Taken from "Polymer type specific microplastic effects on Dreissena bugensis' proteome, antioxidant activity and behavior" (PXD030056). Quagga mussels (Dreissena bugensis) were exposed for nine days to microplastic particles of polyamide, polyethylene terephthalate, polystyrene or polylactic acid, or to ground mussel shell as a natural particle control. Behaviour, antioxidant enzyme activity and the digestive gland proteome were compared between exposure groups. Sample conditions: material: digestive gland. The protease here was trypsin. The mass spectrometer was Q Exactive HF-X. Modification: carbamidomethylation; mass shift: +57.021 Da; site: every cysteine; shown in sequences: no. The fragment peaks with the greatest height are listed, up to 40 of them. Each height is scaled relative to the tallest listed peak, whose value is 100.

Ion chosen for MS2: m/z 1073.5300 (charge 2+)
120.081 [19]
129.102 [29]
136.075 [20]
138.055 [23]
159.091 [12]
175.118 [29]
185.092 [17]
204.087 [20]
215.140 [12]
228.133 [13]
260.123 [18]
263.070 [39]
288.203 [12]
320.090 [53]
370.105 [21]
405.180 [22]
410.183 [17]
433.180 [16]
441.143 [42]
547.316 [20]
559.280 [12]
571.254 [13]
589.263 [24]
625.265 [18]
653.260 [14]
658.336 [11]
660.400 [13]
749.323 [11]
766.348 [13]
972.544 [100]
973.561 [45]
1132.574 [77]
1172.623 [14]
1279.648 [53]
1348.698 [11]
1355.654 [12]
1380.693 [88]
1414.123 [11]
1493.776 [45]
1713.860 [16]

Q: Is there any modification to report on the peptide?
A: Yes, the peptide is modified: oxidation on M1.

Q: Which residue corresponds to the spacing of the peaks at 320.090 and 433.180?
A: Subtraction gives 113.090, which matches the residue mass of leucine or isoleucine (L/I) (113.084).

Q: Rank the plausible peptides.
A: M(ox)DGLGYLTFCPTNLGTTLR
ID confidence: 90%

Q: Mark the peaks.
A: 972.544 is y9, 1380.693 is y12, 1132.574 is y10, 320.090 is b3, 1279.648 is y11, 1493.776 is y13, 263.070 is b2, 175.118 is y1, 589.263 is b6-CH4SO, 405.180 is a4, 136.075 is Imm-Y, 547.316 is y5, 120.081 is Imm-F, 625.265 is a6, 260.123 is GTT internal, 433.180 is b4, 1713.860 is y15, 653.260 is b6, 228.133 is NL internal, 660.400 is y6, 766.348 is b7, 288.203 is y2, 215.140 is LT internal

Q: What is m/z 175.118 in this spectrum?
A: m/z 175.118 is identified as y1, representing the last residue (R), charge 1+.

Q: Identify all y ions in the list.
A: y1, y2, y5, y6, y9, y10, y11, y12, y13 and y15.

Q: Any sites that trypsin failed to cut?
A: It has none.

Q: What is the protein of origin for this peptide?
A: Arginine kinase (DPMN_045310, A0A9D4I1A3, Dreissena polymorpha), residues 315 to 333.